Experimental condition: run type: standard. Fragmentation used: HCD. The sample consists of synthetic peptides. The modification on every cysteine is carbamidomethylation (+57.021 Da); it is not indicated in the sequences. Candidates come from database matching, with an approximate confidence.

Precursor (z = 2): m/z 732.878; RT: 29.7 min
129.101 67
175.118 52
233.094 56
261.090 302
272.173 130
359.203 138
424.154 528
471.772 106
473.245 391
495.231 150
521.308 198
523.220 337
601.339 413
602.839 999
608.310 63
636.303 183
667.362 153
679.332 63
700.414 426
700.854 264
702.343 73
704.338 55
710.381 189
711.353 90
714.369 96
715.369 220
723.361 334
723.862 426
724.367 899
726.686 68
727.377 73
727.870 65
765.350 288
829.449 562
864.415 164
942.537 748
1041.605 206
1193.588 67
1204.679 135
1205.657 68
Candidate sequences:
#1 MEYVLEVKNSPR | very high
Modifications: none
Molecular formula: C64H105N17O20S
Calculated mass: 1463.7442 Da
Measured neutral mass: 1463.741 Da
Interpreted peaks:
602.839 y10^2
724.367 prec-NH3^2
942.537 y8
829.449 y7
424.154 b3
700.414 y6
601.339 y5
473.245 y4
523.220 b4
261.090 b2
765.350 b6
1041.605 y9
521.308 y9^2
636.303 b5
864.415 b7
667.362 y11^2
495.231 a4
359.203 y3
1204.679 y10
272.173 y2
471.772 y8^2
1193.588 b10
608.310 a5
233.094 a2
175.118 y1